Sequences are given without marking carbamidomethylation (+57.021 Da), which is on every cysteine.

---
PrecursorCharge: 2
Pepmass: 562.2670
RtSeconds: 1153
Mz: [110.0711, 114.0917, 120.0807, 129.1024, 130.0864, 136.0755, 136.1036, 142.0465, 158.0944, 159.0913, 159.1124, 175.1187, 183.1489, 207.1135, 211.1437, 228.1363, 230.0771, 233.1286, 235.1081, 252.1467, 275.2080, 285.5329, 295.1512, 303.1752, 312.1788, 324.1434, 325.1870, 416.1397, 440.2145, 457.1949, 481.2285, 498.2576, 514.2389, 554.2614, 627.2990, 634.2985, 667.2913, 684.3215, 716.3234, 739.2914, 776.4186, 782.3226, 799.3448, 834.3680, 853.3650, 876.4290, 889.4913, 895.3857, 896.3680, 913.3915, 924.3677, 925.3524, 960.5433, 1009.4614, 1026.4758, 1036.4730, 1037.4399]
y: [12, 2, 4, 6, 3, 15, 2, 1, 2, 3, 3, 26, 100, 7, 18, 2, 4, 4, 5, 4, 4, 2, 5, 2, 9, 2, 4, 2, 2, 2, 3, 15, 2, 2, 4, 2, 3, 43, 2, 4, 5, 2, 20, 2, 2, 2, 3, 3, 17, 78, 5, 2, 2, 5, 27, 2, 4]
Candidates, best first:
#1 PINDGEWHR [99%]
Mods: none | Chemical formula: C49H70N16O15 | From protein: Basement membrane-specific heparan sulfate proteoglycan core protein (HSPG2, P98160) | Position in protein: 4287-4295 | Taxon: Homo sapiens
Peak labels: immonium H (110.07), y1-NH3 (158.09), immonium W (159.09), y1 (175.12), a2 (183.15), b2 (211.14), int IN (228.14), int ND (230.08), y2-NH3 (295.15), y2 (312.18), int WH (324.14), b3 (325.19), int NDGE (416.14), b4 (440.21), y7 2+ (457.19), y3-NH3 (481.23), y3 (498.26), y4 (627.30), y5-NH3 (667.29), y5 (684.32), y6-NH3 (782.32), y6 (799.34), y7-H2O (895.39), y7-NH3 (896.37), y7 (913.39), y8 (1026.48)

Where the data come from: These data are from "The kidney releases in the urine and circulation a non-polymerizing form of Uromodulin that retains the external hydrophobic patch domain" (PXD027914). Sample species: Homo sapiens. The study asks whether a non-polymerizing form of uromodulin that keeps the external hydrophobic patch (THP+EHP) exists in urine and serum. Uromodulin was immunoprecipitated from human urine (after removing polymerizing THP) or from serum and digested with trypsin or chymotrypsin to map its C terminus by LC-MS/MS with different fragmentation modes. Recorded for this sample: material: urine; method: Orbitrap Exploris 480, FAIMS 3 compensation voltages, 180 min gradient. Digestion protease: trypsin. Fragmentation used: HCD.